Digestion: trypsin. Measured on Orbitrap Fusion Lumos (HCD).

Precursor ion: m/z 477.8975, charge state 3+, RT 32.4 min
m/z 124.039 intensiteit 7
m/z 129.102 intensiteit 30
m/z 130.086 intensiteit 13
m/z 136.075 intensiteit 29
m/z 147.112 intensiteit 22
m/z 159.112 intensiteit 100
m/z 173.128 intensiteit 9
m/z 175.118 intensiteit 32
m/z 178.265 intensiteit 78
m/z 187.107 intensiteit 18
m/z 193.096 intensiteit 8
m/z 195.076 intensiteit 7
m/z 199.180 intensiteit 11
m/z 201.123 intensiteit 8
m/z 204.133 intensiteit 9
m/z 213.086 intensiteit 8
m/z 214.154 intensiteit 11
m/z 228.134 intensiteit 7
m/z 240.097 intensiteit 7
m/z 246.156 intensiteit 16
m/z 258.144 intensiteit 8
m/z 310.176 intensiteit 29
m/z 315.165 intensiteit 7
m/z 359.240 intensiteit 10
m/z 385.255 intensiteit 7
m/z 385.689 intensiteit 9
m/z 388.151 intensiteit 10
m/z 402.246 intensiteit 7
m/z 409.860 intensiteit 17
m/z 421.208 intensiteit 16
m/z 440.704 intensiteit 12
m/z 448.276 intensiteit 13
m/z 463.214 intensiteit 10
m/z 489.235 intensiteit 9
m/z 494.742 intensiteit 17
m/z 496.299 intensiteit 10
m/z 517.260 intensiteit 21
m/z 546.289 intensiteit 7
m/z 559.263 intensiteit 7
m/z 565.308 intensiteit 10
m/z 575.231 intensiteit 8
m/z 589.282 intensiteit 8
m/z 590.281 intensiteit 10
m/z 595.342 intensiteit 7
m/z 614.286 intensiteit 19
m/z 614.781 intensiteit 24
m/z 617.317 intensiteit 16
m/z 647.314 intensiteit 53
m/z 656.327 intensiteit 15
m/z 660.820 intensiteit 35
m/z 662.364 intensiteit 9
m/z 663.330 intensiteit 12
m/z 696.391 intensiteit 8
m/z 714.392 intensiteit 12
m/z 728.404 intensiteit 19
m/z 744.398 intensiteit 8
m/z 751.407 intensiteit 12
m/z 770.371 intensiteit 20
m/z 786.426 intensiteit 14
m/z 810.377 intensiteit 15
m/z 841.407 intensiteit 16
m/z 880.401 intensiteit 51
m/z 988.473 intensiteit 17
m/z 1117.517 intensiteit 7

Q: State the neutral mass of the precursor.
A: The neutral mass is 1430.671 Da, from (m/z − 1.00728) × 3.

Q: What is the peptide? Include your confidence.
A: SVQEFANC[+57.0215]HLAR
How sure: 99%
Competing matches: none

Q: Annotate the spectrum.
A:
| m/z | ion |
|---|---|
| 159.112 | a2 |
| 175.118 | y1 |
| 614.781 | y10-NH3^2 |
| 770.371 | y6 |
| 614.286 | y10-H2O^2 |
| 187.107 | b2 |
| 988.473 | y8 |
| 494.742 | y8^2 |
| 421.208 | y7^2 |
| 246.156 | y2 |
| 841.407 | y7 |
| 656.327 | y5 |
| 359.240 | y3 |
| 496.299 | y4 |
| 385.689 | y6^2 |
| 315.165 | b3 |
| 1117.517 | y9 |
| 559.263 | y9^2 |

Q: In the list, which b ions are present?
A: b2 and b3.